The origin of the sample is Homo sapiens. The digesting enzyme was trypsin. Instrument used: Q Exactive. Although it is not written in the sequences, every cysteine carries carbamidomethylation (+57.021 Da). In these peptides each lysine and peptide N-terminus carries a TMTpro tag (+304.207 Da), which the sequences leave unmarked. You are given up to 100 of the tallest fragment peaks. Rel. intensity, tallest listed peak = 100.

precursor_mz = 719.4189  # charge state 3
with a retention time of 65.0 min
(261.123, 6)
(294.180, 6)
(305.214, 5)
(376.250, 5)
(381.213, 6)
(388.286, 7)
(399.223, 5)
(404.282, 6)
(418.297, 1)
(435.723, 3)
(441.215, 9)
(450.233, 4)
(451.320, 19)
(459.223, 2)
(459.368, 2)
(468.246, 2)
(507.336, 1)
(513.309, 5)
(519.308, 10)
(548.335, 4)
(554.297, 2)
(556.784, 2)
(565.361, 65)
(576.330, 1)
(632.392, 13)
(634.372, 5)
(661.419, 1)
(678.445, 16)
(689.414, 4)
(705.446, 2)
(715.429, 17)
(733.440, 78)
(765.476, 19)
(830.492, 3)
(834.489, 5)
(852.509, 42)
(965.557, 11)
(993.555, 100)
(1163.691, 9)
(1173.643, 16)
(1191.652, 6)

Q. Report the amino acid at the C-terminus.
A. Lysine (K).

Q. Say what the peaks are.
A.
mz,ion
451.320,y1 +K
565.361,y2 +N
678.445,y3 +I
765.476,y4 +S
852.509,y5 +S
1163.691,y8 +PTI
404.282,b1 +V
519.308,b2 +D
632.392,b3 +L
733.440,b4 +T
830.492,b5 +P
993.555,b6 +Y
1191.652,b8 +PT
548.335,y2-NH3
661.419,y3-NH3
715.429,b4-H2O
1173.643,b8-H2O
705.446,a4
965.557,a6
261.123,internal PY
399.223,internal PTIS
459.223,internal TPYP
305.214,tag ion

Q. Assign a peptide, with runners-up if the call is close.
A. VDLTPYPTISSINK, 0.99